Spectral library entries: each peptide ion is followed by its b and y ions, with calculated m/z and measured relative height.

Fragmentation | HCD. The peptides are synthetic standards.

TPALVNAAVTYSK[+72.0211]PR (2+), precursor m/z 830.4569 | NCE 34
175.119	7	y1
199.108	32	b2
270.145	83	b3
272.172	15	y2
383.229	36	b4
472.288	5	y3
482.297	9	b5
559.320	9	y4
596.340	3	b6
667.377	4	b7
722.383	10	y5
738.414	1	b8
823.431	35	y6
922.499	30	y7
993.536	47	y8
1064.573	38	y9
1178.616	100	y10
1277.685	61	y11
1390.769	18	y12
1461.806	14	y13

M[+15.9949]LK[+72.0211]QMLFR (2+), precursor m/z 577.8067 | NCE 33
175.119	32	y1
261.127	7	b2
322.187	25	y2
435.271	22	y3
447.747	10	y6(2+)
461.243	24	b3
504.289	3	y7(2+)
566.312	39	y4
589.301	2	b4
694.370	86	y5
894.487	100	y6
1007.571	19	y7

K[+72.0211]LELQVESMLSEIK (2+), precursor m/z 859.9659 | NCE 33
147.113	76	y1
260.197	27	y2
314.207	67	b2
443.250	100	b3
476.271	50	y4
556.334	30	b4
589.356	26	y5
684.393	17	b5
720.396	17	y6
730.371	13	b12(2+)
807.428	30	y7
936.471	41	y8
1035.539	60	y9
1163.598	50	y10
1405.724	35	y12